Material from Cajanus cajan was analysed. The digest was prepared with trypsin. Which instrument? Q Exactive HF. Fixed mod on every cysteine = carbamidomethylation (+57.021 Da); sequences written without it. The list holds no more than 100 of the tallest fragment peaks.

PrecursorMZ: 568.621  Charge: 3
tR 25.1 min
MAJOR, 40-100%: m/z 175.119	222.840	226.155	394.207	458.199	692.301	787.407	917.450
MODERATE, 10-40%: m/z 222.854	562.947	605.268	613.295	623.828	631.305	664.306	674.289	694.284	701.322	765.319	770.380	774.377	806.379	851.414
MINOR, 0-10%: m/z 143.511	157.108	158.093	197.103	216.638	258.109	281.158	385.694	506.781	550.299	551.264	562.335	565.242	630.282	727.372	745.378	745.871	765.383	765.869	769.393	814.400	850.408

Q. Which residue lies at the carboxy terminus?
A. It is arginine (R).

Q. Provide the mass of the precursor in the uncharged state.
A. Result 1702.841 Da; calc: (m/z − 1.00728) × 3.

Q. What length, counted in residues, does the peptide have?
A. Number of residues: 14.

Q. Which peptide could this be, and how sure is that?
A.
1) GREDFSPKPEETRR (confidence 99%)

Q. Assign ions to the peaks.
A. 692.301 -> b(6)+; 175.119 -> y(1)+; 394.207 -> y(6)++; 226.155 -> internal-PK; 458.199 -> b(4)+; 787.407 -> y(6)+; 917.450 -> b(8)+; 623.828 -> y(10)++; 770.380 -> y(6)-NH3+; 674.289 -> b(6)-H2O+; 605.268 -> b(5)+; 664.306 -> a(6)+; 613.295 -> internal-PEETR; 562.947 -> p-NH3+++; 506.781 -> y(8)++; 385.694 -> y(6)-NH3++; 197.103 -> b(2)-NH3+; 216.638 -> y(3)++; 550.299 -> y(9)++; 769.393 -> y(6)-H2O+; 281.158 -> y(4)++; 745.871 -> y(12)++; 157.108 -> y(1)-H2O+; 158.093 -> y(1)-NH3+
Another precursor seems to contribute: EGALAEENM[Oxidation]R, 2+, precursor 568.26. Ions: 258.109 -> b(3)+; 565.242 -> y(4)+; 694.284 -> y(5)+; 765.319 -> y(6)+